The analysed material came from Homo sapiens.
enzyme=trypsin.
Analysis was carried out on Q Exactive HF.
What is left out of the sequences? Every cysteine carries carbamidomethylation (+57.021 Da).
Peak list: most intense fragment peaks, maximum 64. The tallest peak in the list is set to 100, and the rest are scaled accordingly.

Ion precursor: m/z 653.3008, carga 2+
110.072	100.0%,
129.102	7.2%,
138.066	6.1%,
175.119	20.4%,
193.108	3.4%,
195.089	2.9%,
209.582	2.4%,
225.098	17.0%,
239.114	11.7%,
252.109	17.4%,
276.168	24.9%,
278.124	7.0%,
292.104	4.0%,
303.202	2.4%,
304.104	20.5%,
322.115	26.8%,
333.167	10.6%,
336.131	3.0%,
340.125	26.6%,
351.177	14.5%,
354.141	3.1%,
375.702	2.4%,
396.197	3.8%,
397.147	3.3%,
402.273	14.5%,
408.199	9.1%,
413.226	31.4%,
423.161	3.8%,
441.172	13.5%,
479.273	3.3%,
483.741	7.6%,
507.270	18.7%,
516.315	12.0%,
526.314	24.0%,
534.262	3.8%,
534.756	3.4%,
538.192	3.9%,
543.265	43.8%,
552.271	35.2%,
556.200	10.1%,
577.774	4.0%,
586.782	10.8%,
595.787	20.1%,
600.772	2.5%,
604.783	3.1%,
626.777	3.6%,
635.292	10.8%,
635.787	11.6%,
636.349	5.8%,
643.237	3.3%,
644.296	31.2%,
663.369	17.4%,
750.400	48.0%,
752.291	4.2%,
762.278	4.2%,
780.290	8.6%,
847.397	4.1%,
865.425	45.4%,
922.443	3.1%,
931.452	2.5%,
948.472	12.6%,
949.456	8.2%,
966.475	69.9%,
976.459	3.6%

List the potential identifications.
DSHTDSHLHTR
Reliability: 99%
Other candidates: none found

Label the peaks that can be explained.
110.072  imm(H)
175.119  y1
225.098  internal-SH
239.114  internal-HT
276.168  y2
336.131  internal-HTD-H2O
340.125  b3
354.141  internal-HTD
375.702  y6^2
396.197  y3-NH3
413.226  y3
423.161  b4-H2O
441.172  b4
483.741  y8^2
526.314  y4
538.192  b5-H2O
543.265  y9-H2O^2
552.271  y9^2
556.200  b5
586.782  y10-H2O^2
595.787  y10^2
643.237  b6
644.296  p-H2O^2
663.369  y5
750.400  y6
752.291  a7
762.278  b7-H2O
780.290  b7
865.425  y7
948.472  y8-H2O
949.456  y8-NH3
966.475  y8

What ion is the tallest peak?
You are looking at imm(H) at m/z 110.072, which corresponds to the immonium ion of histidine.